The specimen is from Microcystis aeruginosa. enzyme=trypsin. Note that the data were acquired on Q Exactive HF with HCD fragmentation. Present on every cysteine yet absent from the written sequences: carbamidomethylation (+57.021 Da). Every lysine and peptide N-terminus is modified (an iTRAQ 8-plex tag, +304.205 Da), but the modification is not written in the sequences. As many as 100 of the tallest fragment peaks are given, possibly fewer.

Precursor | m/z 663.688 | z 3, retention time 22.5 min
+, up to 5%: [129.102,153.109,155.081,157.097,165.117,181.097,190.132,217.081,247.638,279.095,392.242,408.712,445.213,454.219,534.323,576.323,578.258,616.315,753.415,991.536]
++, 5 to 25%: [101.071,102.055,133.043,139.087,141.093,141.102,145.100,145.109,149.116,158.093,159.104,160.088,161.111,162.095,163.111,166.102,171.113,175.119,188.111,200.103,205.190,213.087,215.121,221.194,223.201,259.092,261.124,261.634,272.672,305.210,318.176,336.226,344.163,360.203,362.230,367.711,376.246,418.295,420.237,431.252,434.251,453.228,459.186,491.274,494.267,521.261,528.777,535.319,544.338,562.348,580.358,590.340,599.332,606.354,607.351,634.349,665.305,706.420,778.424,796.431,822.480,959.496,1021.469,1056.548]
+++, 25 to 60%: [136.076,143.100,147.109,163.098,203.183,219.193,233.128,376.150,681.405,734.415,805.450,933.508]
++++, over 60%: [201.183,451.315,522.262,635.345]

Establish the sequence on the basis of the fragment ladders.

Precursor neutral mass is 1988.042 Da (m/z 663.688, charge state 3+).

With water plus a proton (19.018) as the starting point, the y ladder from the C-terminus reads:
y1 451.315: +432.297 = K(+304.21)
y2 580.358: +129.043 = E
y3 681.405: +101.047 = T
y4 796.431: +115.026 = D
y5 959.496: +163.065 = Y
y6 1056.548: +97.052 = P
Subtract the last y ion from the whole peptide (MH+): 932.50 = a stretch that the mass alone does not identify

The b series goes from the N-terminus, and its starting value is a proton (1.007):
b1 362.230: +361.223 = G with the terminal +304.21
b2 522.262: +160.032 = C(+57.02)
b3 635.345: +113.083 = L/I
b4 734.415: +99.070 = V
b5 805.450: +71.035 = A
b6 933.508: +128.058 = Q

The spectrum is assigned to GCLVAQPYDTEK, calculated mass 1988.050 Da. These steps cannot tell L from I.

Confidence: 0.99
Annotation: 101.07 -> imm Q, 102.06 -> imm E, 133.04 -> imm C(cam), 136.08 -> imm Y, 305.21 -> cleaved tag, 362.23 -> b1, 376.15 -> internal PYD, 451.32 -> y1, 494.27 -> a2, 522.26 -> b2, 528.78 -> y6(2+), 562.35 -> y2-H2O, 580.36 -> y2, 607.35 -> a3, 635.35 -> b3, 681.41 -> y3, 706.42 -> a4, 734.42 -> b4, 778.42 -> y4-H2O, 796.43 -> y4, 805.45 -> b5, 933.51 -> b6, 959.50 -> y5, 1056.55 -> y6